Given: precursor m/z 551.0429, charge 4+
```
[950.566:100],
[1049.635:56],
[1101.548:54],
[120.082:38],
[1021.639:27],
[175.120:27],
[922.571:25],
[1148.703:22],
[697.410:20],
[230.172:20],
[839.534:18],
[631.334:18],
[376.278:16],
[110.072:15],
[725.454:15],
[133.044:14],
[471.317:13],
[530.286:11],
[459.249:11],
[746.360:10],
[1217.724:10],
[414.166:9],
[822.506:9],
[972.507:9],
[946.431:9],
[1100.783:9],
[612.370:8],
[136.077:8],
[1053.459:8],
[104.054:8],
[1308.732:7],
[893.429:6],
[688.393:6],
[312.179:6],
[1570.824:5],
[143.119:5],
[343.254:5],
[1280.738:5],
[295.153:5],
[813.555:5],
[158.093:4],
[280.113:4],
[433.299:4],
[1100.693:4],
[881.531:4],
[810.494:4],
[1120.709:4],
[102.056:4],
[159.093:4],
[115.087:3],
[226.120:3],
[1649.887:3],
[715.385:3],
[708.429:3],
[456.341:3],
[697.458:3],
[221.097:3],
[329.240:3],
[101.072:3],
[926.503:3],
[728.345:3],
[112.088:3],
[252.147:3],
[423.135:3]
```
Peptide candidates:
* [+229.1629]-RPELPQVVC[+57.0215]FDTAFHR (confidence 99%)
Modifications: a TMT 6/10/11-plex tag on the N-terminus and carbamidomethylation on C9 | Molecular formula: C96[13C]4H154N27[15N]O26S | Theoretical neutral mass: 2200.1414 Da | Error: +0.5 ppm | Intensity explained: 66% | Cleavages seen: 13 of 15 | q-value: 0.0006 | From protein: Acetate kinase (ackA, Q0K0Q9) | Residues: 140-155 | Order taken from the database: R1-E3
Peak assignments:
```
[950.566:100] b6,
[1049.635:56] b7,
[1101.548:54] ?,
[120.082:38] imm. F,
[1021.639:27] a7,
[175.120:27] y1,
[922.571:25] a6,
[1148.703:22] b8,
[697.410:20] ?,
[230.172:20] whole tag,
[839.534:18] ?,
[631.334:18] y5,
[376.278:16] ?,
[110.072:15] imm. H,
[725.454:15] b4,
[133.044:14] imm. C(cam),
[471.317:13] ?,
[530.286:11] y4,
[459.249:11] y3,
[746.360:10] y6,
[1217.724:10] ?,
[414.166:9] ?,
[822.506:9] b5,
[972.507:9] ?,
[946.431:9] ?,
[1100.783:9] ?,
[612.370:8] b3,
[136.077:8] ?,
[1053.459:8] y8,
[104.054:8] ?,
[1308.732:7] b9,
[893.429:6] y7,
[688.393:6] ?,
[312.179:6] y2,
[1570.824:5] b11,
[143.119:5] ?,
[343.254:5] ?,
[1280.738:5] a9,
[295.153:5] y2-NH3,
[813.555:5] ?,
[158.093:4] y1-NH3,
[280.113:4] ?,
[433.299:4] ?,
[1100.693:4] ?,
[881.531:4] ?,
[810.494:4] ?,
[1120.709:4] a8,
[102.056:4] imm. E,
[159.093:4] ?,
[115.087:3] ?,
[226.120:3] int(PQ),
[1649.887:3] ?,
[715.385:3] ?,
[708.429:3] b4-NH3,
[456.341:3] ?,
[697.458:3] a4,
[221.097:3] ?,
[329.240:3] ?,
[101.072:3] imm. Q,
[926.503:3] ?,
[728.345:3] y6-H2O,
[112.088:3] imm. R-NH3,
[252.147:3] ?,
[423.135:3] int(C[+57.0215]FD)
```

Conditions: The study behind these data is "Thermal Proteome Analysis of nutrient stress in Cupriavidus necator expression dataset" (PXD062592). Species of origin: Cupriavidus necator H16. Conditions of this sample: strain: H16; material: cells. Peptides were generated by digestion with trypsin. The spectra were recorded on Q Exactive. The peak lists were processed by MaxQuant, which moves fragments of known charge to their 1+ m/z.